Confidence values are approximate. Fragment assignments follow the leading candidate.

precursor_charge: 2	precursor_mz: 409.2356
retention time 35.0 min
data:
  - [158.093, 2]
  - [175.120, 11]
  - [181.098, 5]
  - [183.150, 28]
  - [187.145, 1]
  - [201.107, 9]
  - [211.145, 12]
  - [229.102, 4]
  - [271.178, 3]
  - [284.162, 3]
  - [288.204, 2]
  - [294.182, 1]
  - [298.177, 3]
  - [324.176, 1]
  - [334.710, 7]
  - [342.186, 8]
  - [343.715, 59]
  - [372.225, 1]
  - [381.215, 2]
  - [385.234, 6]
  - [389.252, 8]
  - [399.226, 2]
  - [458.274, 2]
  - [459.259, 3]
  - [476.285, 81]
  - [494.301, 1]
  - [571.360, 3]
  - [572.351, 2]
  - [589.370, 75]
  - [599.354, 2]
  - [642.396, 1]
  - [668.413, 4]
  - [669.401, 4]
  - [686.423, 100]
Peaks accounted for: y1 +R at 175.12, y2 +I at 288.20, y3 +T at 389.25, y4 +S at 476.29, y5 +L at 589.37, y6 +P at 686.42, y6^2+ at 343.72, b2 +MP at 229.10, b3 +L at 342.19, y1-NH3 at 158.09, y2-NH3 at 271.18, y3-NH3 at 372.23, y4-H2O at 458.27, y4-NH3 at 459.26, y5-H2O at 571.36, y6-H2O at 668.41, y6-NH3 at 669.40, y6-H2O^2+ at 334.71, b3-H2O at 324.18, a2 at 201.11, int(PL-CO) at 183.15, int(PL) at 211.15, int(PLS) at 298.18, int(PLST) at 399.23
Best hit: MPLSTIR
Confidence: 0.99
Modifications: none; Formula: C35H64N10O10S; Mass error: +4.8 ppm; Intensity explained: 94%; Bond coverage: 6 of 6; Organism: Homo sapiens

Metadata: Sample organism: Homo sapiens. Fragmentation was carried out by HCD.